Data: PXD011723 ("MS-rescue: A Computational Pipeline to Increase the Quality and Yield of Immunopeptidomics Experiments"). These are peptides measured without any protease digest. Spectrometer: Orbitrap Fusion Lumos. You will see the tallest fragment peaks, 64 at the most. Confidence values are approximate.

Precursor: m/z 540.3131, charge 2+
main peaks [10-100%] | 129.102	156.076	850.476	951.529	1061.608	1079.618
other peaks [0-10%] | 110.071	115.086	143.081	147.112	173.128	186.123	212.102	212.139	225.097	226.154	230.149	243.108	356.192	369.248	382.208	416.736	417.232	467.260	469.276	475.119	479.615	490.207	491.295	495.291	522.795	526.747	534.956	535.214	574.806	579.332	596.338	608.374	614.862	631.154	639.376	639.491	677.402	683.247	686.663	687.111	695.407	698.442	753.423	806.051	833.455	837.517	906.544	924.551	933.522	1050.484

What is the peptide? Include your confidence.
* KTPNGLILSH (confidence 0.99)

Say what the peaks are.
y1 = 156.076, y2 = 243.108, y3 = 356.192, y4 = 469.276, y6 = 639.376, y7 = 753.423, y8 = 850.476, y9 = 951.529, b2 = 230.149, b8 = 837.517, b9 = 924.551, y2-H2O = 225.097, y8-NH3 = 833.455, y8-H2O++ = 416.736, y8-NH3++ = 417.232, y9-H2O = 933.522, y9-H2O++ = 467.260, b2-H2O = 212.139, b9-H2O = 906.544, parent = 1079.618, internal PN = 212.102, internal PNGL = 382.208, internal PNGLI = 495.291, internal PNGLIL = 608.374, imm H = 110.071

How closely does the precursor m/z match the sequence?
Calculated m/z 540.3140 implies an error of -1.7 ppm.

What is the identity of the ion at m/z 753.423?
The peak at m/z 753.423 belongs to y7, i.e. the last 7 residues (NGLILSH), charge 1+.

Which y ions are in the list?
y1, y2, y3, y4, y6, y7, y8 and y9.